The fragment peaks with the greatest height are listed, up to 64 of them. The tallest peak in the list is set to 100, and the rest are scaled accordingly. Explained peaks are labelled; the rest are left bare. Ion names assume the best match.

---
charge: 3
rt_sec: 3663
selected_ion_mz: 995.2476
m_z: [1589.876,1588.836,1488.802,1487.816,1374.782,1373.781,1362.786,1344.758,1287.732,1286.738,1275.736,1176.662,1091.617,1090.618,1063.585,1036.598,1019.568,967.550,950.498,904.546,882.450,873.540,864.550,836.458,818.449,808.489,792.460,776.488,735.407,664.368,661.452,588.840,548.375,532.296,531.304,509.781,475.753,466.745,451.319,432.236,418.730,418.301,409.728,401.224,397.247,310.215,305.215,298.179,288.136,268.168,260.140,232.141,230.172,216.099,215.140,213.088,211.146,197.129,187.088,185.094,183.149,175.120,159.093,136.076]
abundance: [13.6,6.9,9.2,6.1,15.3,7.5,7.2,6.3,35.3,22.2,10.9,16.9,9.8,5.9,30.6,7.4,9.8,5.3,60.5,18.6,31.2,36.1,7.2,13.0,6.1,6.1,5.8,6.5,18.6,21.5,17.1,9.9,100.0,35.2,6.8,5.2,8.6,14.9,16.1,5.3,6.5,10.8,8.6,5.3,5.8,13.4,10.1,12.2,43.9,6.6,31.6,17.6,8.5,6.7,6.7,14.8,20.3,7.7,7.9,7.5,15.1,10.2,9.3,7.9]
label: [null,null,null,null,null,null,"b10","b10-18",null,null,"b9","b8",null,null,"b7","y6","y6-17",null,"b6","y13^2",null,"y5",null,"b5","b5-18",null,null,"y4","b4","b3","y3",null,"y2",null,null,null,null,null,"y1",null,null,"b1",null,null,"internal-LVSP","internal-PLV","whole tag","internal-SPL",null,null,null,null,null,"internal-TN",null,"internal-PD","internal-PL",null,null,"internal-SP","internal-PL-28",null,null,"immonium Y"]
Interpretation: (tmtpro)-IMDATNILVSPLVYLYPDIPK(tmtpro) (99%)
Modified residues: a TMTpro tag on the N-terminus and a TMTpro tag on K21
Calculated mass: 2982.7001 Da
Precursor mass error: +7.0 ppm
Explained intensity: 54%
Bonds covered: 15 of 20
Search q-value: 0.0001
Source protein: Signal transducer and activator of transcription 3 (Stat3, P42227)
Position in protein: 659-679
Species: Mus musculus
Residues whose order the peaks leave open: M2-D3, P11-L15

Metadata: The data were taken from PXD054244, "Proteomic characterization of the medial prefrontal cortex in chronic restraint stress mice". Organism(s): Mus musculus. Experimental condition: material: medial prefrontal cortex. Enzymatic digestion was performed using trypsin. Instrument | Orbitrap Fusion Lumos.